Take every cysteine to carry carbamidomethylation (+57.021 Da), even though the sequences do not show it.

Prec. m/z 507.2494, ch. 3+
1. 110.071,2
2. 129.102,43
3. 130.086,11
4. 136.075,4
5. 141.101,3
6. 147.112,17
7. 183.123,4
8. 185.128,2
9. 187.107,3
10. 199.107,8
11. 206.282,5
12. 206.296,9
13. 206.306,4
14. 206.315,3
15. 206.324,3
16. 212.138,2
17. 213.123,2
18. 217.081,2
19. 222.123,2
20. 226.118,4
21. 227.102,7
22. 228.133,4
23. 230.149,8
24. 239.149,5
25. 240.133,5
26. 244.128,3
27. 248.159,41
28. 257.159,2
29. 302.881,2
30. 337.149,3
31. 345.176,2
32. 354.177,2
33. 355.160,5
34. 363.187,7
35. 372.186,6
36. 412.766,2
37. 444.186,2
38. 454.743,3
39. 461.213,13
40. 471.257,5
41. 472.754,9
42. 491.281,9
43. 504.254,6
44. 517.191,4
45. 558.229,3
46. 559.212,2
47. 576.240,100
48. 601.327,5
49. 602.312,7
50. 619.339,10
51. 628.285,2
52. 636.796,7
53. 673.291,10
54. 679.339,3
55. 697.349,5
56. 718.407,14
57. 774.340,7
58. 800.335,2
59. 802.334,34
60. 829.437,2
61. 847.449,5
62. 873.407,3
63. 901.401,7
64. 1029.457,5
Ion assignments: 147.11 (y1 +K), 248.16 (y2 +T), 363.19 (y3 +D), 491.28 (y4 +K), 619.34 (y5 +Q), 718.41 (y6 +V), 847.45 (y7 +E), 472.75 (y8^2+ +P), 183.12 (b1 +(+26)-R), 461.21 (b3 +YD), 576.24 (b4 +D), 673.29 (b5 +P), 337.15 (b5^2+), 802.33 (b6 +E), 901.40 (b7 +V), 1029.46 (b8 +Q), 636.80 (b10^2+ +KD), 129.10 (y1-H2O), 130.09 (y1-NH3), 230.15 (y2-H2O), 345.18 (y3-H2O), 601.33 (y5-H2O), 602.31 (y5-NH3), 829.44 (y7-H2O), 444.19 (b3-NH3), 558.23 (b4-H2O), 559.21 (b4-NH3), 628.29 (b10-NH3^2+), 774.34 (a6), 873.41 (a7), 199.11 (internal-PE-CO), 217.08 (internal-DT), 227.10 (internal-PE), 228.13 (internal-VQ), 244.13 (internal-KD), 257.16 (internal-QK), 372.19 (internal-QKD), 471.26 (internal-VQKD), 697.35 (internal-PEVQKD), 136.08 (imm Y)
Top hit: (+26)-RYDDPEVQKDTK (confidence 0.85)
Modifications: an acetaldehyde adduct on the N-terminus | Share of listed intensity explained: 84% | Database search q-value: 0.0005 | Species: Mus musculus | Neutral mass: 1518.726 Da | Order not shown by the fragments: Y2-D3

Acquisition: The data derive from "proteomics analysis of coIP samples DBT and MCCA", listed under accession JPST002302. The specimen is from Mus musculus. Experimental condition: treatment: anti-DBT antibody pull-down. enzyme=trypsin. The fragmentation method was HCD, and the measurements were made on Q Exactive.